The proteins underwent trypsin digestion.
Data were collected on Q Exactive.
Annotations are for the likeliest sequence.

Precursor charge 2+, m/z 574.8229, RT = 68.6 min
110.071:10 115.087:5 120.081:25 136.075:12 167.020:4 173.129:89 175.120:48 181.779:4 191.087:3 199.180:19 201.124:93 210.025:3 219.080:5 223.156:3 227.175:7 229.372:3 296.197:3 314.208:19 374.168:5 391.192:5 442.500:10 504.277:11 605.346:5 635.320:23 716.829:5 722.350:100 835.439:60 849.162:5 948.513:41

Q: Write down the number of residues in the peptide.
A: 10 residues long.

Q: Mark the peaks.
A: {"175.120": "y1", "391.192": "y3", "504.277": "y4", "635.320": "y5", "722.350": "y6", "835.439": "y7", "948.513": "y8", "201.124": "b2", "314.208": "b3", "374.168": "y3-NH3", "296.197": "b3-H2O", "173.129": "a2", "191.087": "int SM-CO", "199.180": "int LL-CO", "219.080": "int SM", "227.175": "int LL"}

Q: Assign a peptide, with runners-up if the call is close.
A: SLLLSMLTDR 99%

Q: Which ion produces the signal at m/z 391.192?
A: Ion: y3. m/z: 391.192. Corresponds to the last 3 residues (TDR), charge 1+.

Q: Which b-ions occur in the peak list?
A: b2 and b3.

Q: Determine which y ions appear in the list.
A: y1, y3, y4, y5, y6, y7 and y8.